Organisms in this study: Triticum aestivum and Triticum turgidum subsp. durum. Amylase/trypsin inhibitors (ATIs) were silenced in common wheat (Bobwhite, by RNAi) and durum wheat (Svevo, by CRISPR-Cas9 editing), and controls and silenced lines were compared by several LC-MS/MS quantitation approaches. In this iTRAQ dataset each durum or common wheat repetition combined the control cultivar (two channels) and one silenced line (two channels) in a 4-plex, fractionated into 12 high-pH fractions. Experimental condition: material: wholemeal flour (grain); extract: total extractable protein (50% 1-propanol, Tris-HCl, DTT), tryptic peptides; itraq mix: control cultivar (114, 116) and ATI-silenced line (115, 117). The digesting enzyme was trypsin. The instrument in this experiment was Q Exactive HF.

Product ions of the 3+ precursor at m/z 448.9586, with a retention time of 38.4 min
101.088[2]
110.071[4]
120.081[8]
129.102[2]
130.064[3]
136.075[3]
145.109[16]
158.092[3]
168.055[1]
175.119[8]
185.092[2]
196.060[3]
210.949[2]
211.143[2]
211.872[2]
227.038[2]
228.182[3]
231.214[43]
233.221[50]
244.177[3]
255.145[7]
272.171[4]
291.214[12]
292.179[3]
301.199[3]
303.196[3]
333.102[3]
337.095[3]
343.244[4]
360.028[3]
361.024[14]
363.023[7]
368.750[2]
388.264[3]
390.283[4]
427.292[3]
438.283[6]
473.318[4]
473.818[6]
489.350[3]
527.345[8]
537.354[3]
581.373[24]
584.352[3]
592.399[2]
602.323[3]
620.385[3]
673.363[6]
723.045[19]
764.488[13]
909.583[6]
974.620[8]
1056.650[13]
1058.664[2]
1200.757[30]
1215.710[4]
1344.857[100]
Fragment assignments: y1 +R (175.12); y2 +P (272.17); y5 +PLV (581.37); y6 2+ +K(itraq4) (427.29); y8 2+ +SL (527.35); b1 +(itraq4)-F (292.18); b4 +SLK(itraq4) (764.49); b6 +PL (974.62); b7 2+ +V (537.35); y1-NH3 (158.09); y2-NH3 (255.15); b7-NH3 (1056.65); precursor (1344.86); internal SLK(itraq4) (473.32); imm. F (120.08); intact tag (145.11)
Match: (itraq4)-FSLK(itraq4)PLVPR, high
Calculated monoisotopic mass: 1343.8533 Da | Mass error: +0.5 ppm | Bonds covered: 6 of 8